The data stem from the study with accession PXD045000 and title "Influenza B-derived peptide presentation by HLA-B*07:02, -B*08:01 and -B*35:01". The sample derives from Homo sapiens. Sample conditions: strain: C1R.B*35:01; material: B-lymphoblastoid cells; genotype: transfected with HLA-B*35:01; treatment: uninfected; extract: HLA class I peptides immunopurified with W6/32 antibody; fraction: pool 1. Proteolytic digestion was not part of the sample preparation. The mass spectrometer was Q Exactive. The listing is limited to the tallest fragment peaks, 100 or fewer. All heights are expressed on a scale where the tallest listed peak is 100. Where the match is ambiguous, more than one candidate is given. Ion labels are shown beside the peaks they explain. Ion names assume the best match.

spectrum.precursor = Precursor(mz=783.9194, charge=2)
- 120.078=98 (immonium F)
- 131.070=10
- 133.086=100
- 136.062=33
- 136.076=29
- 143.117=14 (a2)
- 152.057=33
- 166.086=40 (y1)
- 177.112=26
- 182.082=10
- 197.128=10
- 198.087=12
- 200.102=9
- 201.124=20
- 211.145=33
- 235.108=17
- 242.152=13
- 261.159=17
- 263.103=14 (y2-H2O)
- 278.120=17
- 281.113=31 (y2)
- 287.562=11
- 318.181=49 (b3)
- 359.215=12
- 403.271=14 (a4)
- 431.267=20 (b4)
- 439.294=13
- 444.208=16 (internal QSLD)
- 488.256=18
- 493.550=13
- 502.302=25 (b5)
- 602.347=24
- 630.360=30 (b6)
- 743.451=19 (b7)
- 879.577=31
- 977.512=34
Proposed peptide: AVFIAQLSQQSLDF (99%)
Modified residues: none
Calculated mass: 1565.8090 Da
Error: +9.8 ppm
Matched intensity: 41%
Bonds covered: 7 of 13
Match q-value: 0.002
Residues whose order the peaks leave open: A1-F3, S8-L12